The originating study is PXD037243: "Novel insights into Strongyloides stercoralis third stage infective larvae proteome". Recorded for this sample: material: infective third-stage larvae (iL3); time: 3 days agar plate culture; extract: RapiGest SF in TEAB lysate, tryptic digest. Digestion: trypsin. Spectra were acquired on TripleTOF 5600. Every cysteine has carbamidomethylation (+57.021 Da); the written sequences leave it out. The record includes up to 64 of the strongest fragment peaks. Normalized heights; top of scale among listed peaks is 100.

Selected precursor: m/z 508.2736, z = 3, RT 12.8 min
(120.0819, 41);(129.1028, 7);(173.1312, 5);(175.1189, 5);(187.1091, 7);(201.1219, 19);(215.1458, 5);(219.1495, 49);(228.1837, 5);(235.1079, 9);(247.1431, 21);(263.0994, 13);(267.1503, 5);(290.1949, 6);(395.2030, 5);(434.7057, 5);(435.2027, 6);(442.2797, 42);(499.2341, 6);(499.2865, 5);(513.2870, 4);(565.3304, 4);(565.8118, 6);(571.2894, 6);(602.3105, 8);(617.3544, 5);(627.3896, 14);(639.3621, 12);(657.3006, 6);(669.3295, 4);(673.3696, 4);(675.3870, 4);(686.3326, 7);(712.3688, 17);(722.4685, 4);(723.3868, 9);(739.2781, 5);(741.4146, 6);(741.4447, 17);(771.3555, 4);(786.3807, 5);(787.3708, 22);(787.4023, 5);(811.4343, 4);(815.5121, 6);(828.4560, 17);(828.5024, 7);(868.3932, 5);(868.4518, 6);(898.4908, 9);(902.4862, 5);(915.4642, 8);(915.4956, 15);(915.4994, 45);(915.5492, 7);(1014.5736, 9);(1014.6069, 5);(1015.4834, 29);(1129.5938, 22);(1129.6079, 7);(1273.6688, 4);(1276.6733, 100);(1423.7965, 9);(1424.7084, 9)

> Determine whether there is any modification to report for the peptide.
No, nothing to report.

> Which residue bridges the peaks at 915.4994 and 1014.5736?
Gap 99.0742: valine (V), residue mass 99.0684.

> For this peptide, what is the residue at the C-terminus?
It is arginine (R).

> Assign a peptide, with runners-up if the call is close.
1. VFFDVSSNGKPLGR (0.99)

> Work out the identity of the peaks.
120.0819 → imm F
175.1189 → y1+
187.1091 → int. VS
219.1495 → a2+
247.1431 → b2+
442.2797 → y4+
627.3896 → y6+
712.3688 → y13++
741.4447 → y7+
811.4343 → y8-NH3+
828.4560 → y8+
898.4908 → y9-NH3+
915.4994 → y9+
1014.5736 → y10+
1129.5938 → y11+
1273.6688 → b12-H2O+
1276.6733 → y12+

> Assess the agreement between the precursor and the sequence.
The m/z calculates to 508.2719, so the error is +3.3 ppm.

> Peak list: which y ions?
y1, y4, y6, y7, y8, y9, y10, y11, y12 and y13.

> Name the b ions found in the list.
b2.

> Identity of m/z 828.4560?
It is y8+ at m/z 828.4560: the last 8 residues (SNGKPLGR), charge 1+.